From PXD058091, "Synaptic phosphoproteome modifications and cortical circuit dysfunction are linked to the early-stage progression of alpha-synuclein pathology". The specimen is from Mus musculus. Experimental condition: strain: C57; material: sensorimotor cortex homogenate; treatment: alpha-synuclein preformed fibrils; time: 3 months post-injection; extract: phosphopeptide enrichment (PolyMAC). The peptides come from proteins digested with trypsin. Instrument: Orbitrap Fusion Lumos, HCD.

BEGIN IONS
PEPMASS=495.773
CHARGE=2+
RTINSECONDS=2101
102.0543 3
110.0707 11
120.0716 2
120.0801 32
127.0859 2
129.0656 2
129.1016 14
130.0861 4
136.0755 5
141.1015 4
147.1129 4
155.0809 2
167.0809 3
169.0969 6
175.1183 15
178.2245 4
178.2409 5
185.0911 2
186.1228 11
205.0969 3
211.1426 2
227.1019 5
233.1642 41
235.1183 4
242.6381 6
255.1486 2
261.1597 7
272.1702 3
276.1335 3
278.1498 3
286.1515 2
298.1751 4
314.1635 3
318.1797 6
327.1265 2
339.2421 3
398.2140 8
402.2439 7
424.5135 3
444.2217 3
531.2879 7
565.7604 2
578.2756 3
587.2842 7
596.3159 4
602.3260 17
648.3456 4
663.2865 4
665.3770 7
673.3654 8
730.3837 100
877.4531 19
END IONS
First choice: LFGAAEVQR
Chance of being right: 99%
Modified residues: none
Formula: C44H71N13O13
Monoisotopic mass: 989.5294 Da
Share of listed intensity explained: 63%
Backbone bonds with an ion: 7 of 8
Protein match: Spectrin alpha chain, non-erythrocytic 1 (Sptan1, P16546)
Peak identities: Imm-E 102.0543; Imm-F 120.0801; int(GA) 129.0656; y1 175.1183; int(FG) 205.0969; a2 233.1642; b2 261.1597; int(FGA) 276.1335; y2-NH3 286.1515; b3 318.1797; y3 402.2439; y4 531.2879; y5 602.3260; y6 673.3654; y7 730.3837; y8 877.4531